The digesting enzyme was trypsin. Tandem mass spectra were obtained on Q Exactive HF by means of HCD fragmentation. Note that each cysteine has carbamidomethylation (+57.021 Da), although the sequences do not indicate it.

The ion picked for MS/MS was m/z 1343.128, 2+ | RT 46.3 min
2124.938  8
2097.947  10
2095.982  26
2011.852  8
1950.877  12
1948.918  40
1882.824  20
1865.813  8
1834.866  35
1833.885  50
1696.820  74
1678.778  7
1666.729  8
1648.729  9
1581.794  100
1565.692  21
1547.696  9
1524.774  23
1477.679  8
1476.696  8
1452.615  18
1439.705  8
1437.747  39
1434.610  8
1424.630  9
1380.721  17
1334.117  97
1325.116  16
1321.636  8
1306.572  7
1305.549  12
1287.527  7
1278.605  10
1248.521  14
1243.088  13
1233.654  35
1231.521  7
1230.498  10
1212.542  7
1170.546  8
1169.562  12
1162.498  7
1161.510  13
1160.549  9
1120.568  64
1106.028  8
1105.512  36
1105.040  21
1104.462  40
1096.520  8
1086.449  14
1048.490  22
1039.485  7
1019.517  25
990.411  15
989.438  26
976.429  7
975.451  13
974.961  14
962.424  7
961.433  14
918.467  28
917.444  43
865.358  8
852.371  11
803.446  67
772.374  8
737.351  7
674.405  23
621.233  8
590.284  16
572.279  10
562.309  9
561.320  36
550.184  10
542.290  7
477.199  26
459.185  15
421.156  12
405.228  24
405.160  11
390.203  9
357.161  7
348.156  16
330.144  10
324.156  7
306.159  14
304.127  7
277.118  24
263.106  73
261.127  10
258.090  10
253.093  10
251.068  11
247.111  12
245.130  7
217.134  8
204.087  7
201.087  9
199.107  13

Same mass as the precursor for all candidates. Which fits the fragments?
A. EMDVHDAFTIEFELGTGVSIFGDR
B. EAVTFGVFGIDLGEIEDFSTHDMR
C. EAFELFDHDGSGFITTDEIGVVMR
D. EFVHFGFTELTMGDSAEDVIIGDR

Select C (EAFELFDHDGSGFITTDEIGVVMR). Matched b and y ions per candidate: 3 for A, 4 for B, 40 for C and 2 for D.

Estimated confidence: 0.99
Peak labels:
mz,ion
201.087,b2
253.093,internal-DH
277.118,internal-FE
306.159,y2
330.144,b3-H2O
348.156,b3
390.203,internal-FEL
405.228,y3
459.185,b4-H2O
477.199,b4
561.320,y5
572.279,b5-H2O
590.284,b5
674.405,y6
737.351,b6
803.446,y7
852.371,b7
917.444,y17²⁺
918.467,y8
974.961,y18²⁺
989.438,b8
1019.517,y9
1039.485,y19-H2O²⁺
1048.490,y19²⁺
1086.449,b9-H2O
1096.520,y20-NH3²⁺
1104.462,b9
1105.040,y20²⁺
1120.568,y10
1160.549,y21-H2O²⁺
1169.562,y21²⁺
1230.498,b11-H2O
1233.654,y11
1243.088,y22²⁺
1248.521,b11
1278.605,y23²⁺
1287.527,b12-H2O
1305.549,b12
1334.117,p-H2O²⁺
1380.721,y12
1434.610,b13-H2O
1437.747,y13
1452.615,b13
1524.774,y14
1547.696,b14-H2O
1565.692,b14
1581.794,y15
1648.729,b15-H2O
1666.729,b15
1696.820,y16
1833.885,y17
1882.824,b17
1948.918,y18
2011.852,b18
2095.982,y19
2124.938,b19